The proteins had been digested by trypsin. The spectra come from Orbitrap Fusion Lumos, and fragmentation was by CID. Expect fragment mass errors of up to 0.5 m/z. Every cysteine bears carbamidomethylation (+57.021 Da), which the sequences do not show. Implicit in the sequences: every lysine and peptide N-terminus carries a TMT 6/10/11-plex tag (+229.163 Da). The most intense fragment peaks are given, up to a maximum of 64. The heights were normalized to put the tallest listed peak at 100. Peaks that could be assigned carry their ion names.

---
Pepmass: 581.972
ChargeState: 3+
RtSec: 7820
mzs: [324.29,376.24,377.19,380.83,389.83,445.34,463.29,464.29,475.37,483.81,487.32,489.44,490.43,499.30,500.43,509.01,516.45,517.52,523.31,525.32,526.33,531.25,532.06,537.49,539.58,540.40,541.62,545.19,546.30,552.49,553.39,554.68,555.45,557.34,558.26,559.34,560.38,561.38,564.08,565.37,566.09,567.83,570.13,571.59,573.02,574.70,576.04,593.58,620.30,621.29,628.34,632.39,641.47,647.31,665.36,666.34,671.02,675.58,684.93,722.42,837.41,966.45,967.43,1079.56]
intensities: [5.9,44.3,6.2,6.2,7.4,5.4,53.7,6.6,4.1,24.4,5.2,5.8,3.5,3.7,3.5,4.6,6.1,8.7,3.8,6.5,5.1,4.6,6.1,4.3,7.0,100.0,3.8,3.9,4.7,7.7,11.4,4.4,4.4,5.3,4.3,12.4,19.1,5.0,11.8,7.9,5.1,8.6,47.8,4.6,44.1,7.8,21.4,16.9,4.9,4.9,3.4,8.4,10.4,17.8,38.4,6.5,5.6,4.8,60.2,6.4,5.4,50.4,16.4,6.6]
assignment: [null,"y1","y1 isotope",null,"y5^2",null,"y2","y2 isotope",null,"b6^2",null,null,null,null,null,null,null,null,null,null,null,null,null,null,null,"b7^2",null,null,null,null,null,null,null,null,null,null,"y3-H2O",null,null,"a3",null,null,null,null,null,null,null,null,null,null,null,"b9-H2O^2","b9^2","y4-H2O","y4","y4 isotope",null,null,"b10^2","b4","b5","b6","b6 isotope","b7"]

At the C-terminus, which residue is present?
Lysine [K].

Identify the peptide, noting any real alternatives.
1. SLYEDELSDSK - confident

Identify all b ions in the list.
b4, b5, b6, b7, b9 and b10.

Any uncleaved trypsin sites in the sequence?
Missed cleavages: none.

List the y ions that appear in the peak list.
y1, y2, y4 and y5.

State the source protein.
Vacuolar protein sorting-associated protein 35 (Vps35, A0A8I6AI89), residues 612 to 622.